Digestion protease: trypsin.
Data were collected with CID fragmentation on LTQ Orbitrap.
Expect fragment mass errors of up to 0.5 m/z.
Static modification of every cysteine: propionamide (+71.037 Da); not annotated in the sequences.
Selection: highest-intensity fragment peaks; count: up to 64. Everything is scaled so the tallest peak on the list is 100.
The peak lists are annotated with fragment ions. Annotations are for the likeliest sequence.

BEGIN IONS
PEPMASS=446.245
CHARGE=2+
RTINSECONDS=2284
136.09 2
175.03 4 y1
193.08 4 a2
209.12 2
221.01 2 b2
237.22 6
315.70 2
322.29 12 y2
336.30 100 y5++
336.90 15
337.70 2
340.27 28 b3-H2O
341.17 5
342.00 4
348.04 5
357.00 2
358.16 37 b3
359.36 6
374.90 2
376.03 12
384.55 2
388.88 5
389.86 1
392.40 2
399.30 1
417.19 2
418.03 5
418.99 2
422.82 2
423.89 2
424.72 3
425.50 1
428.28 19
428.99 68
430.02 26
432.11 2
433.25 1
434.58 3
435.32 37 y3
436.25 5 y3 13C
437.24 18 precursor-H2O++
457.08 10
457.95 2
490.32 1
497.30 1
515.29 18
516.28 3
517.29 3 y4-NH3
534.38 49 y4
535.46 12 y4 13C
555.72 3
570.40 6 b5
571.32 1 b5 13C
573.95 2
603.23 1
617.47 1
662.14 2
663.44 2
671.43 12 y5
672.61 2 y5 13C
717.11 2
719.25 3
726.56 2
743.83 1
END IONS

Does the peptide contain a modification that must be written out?
Modifications to report: none.

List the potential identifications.
GYHVIFR
How sure: confident
Other contenders: none